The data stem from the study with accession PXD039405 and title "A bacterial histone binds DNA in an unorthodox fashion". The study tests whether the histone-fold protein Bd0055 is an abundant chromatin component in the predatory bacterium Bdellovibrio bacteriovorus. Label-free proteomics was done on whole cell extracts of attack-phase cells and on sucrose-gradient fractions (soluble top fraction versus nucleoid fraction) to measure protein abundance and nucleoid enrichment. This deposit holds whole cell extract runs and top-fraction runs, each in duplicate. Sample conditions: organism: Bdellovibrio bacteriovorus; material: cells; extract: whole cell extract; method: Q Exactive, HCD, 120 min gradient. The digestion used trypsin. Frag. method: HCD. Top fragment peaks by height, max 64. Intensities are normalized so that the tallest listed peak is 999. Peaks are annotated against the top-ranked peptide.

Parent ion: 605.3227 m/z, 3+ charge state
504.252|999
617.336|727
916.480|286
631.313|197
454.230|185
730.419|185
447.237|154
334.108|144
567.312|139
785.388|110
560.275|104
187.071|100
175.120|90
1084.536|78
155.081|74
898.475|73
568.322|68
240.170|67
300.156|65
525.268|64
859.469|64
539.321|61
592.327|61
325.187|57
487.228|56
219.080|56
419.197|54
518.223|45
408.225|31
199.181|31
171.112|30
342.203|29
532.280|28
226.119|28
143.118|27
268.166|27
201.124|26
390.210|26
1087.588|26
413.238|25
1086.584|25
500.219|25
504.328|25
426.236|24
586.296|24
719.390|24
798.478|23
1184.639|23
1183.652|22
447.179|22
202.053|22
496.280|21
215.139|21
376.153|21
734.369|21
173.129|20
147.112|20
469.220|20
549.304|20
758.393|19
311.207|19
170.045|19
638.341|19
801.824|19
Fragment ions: y1 +R at 175.120 | y3 +SQ at 390.210 | y4 +G at 447.237 | y5 +G at 504.252 | y6 +I at 617.336 | y7 +I at 730.419 | y8 +E at 859.469 | y9 +G at 916.480 | y11 +GI at 1086.584 | y12 +P at 1183.652 | y12++ at 592.327 | b2 +AM(ox) at 219.080 | b3 +D at 334.108 | b5 +LL at 560.275 | b6 +A at 631.313 | b8 +PG at 785.388 | b9 +I at 898.475 | b11 +GE at 1084.536 | y5-NH3 at 487.228 | b2-CH4SO at 155.081 | b5-CH4SO at 496.280 | b6-CH4SO at 567.312 | a5 at 532.280 | internal GI-CO at 143.118 | internal GI at 171.112 | internal GE at 187.071 | internal APG at 226.119 | internal PGI at 268.166 | internal IGE at 300.156 | internal PGIG at 325.187 | internal DLL at 342.203 | internal M(ox)DL at 376.153 | internal DLLA at 413.238 | internal PGIGE at 454.230 | y11 iso1 at 1087.588
Match: AM(ox)DLLAPGIGEIIGGSQR [secure, 99%]
Mods: oxidation on M2
Chemical formula: C77H132N22O26S
Calculated monoisotopic mass: 1812.9404 Da
Precursor mass error: +3.2 ppm
Share of listed intensity explained: 83%
Bond coverage: 14 of 17
Organism: Bdellovibrio bacteriovorus
Neutral mass: 1812.946 Da